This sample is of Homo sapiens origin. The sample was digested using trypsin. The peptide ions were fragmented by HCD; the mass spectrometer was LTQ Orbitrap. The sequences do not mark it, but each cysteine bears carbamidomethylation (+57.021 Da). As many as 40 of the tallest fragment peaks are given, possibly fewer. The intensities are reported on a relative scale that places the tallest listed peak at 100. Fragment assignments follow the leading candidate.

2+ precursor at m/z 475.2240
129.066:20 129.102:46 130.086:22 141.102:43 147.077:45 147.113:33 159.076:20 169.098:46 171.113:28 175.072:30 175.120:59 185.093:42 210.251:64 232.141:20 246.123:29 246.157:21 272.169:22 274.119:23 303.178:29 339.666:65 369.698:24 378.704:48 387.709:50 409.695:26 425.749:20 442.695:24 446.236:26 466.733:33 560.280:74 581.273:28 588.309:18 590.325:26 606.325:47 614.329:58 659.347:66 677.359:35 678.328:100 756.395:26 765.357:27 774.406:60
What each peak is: 129.10 -> y1-H2O | 130.09 -> y1-NH3 | 147.11 -> y1 | 185.09 -> b2 | 339.67 -> y7^2 | 409.70 -> y9-H2O^2 | 678.33 -> y7 | 765.36 -> y8
Sequences that fit: {"(ac)-AASGSGMAQK": 0.90}
PTMs: acetylation on the N-terminus
Elemental formula: C37H64N12O15S
Calculated monoisotopic mass: 948.4335 Da
Source protein: COP9 signalosome complex subunit 5 (COPS5, Q92905)
Residues: 2-11
Organism: Homo sapiens
Residues whose order the peaks leave open: A1-A2, G4-Q9